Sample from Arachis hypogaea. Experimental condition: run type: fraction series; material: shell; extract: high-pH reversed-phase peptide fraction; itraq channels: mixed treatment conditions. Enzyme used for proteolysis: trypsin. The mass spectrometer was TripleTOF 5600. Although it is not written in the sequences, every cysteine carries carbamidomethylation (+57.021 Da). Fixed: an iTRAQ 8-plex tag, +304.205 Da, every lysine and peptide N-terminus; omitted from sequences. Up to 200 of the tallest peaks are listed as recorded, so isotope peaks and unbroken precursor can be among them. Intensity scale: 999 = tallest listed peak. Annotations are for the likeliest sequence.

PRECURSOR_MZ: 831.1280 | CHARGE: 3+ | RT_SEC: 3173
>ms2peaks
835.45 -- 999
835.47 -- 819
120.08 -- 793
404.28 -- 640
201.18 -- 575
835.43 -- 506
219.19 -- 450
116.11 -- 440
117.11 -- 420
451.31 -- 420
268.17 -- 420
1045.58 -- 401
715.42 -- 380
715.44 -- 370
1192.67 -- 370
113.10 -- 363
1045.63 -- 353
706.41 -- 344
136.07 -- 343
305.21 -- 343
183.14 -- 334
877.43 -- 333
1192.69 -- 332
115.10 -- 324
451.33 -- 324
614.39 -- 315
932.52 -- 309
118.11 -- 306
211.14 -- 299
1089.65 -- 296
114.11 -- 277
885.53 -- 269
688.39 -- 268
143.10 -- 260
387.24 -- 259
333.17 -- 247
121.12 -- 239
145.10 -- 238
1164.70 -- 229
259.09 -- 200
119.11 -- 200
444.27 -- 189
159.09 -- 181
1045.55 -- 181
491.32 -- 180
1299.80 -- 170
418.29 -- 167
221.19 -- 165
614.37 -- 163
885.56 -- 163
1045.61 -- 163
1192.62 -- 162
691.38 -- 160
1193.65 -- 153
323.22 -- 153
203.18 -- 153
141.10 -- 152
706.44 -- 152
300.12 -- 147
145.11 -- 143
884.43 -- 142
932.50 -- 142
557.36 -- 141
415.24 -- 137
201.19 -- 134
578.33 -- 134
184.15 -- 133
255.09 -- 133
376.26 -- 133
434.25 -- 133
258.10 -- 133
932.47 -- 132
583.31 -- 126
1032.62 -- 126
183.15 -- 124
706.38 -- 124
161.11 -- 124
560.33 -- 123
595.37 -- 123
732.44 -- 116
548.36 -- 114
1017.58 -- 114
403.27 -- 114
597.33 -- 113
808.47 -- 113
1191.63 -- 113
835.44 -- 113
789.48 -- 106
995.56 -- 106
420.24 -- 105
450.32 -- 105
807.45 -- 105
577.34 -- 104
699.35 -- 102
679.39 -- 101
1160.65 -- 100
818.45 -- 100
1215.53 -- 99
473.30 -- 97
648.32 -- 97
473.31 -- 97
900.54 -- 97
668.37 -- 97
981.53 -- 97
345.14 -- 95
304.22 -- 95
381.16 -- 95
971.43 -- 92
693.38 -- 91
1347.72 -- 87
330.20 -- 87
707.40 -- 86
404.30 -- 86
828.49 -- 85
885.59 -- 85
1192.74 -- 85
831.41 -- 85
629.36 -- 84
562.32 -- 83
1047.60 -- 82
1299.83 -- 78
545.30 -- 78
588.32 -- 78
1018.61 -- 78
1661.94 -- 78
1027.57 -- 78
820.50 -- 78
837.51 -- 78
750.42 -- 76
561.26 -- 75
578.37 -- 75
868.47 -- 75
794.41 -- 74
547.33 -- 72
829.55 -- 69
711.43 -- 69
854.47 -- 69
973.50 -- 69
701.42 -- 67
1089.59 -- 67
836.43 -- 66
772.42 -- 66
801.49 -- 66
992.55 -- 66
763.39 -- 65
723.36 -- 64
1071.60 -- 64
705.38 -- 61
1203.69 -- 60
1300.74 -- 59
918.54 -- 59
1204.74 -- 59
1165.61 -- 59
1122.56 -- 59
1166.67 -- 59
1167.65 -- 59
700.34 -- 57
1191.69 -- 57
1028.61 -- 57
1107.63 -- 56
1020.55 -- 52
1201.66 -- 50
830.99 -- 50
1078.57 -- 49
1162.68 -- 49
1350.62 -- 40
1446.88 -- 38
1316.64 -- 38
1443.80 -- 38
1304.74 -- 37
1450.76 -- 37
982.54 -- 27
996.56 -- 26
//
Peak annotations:
| m/z | ion |
|---|---|
| 451.31 | y1 |
| 614.39 | y2 |
| 715.42 | y3 |
| 885.53 | y5 |
| 1032.62 | y6 |
| 404.28 | b1 |
| 491.32 | b2 |
| 706.41 | b4 |
| 835.44 | b5 |
| 932.50 | b6 |
| 1045.58 | b7 |
| 1192.67 | b8 |
| 1071.60 | y7-H2O |
| 992.55 | y15-NH3(2+) |
| 473.30 | b2-H2O |
| 560.33 | b3-H2O |
| 688.39 | b4-H2O |
| 1027.57 | b7-H2O |
| 807.45 | a5 |
| 268.17 | int. PLG |
| 345.14 | int. SQE |
| 415.24 | int. FPLG |
| 113.10 | reporter |
| 114.11 | reporter |
| 115.10 | reporter |
| 116.11 | reporter |
| 117.11 | reporter |
| 118.11 | reporter |
| 119.11 | reporter |
| 121.12 | reporter |
Candidate: VSSQEPLFPLGFGLTYK - 99%
Modifications: only the fixed ones
Calculated mass: 2490.3984 Da
Matched intensity: 27%
Measured neutral mass: 2490.362 Da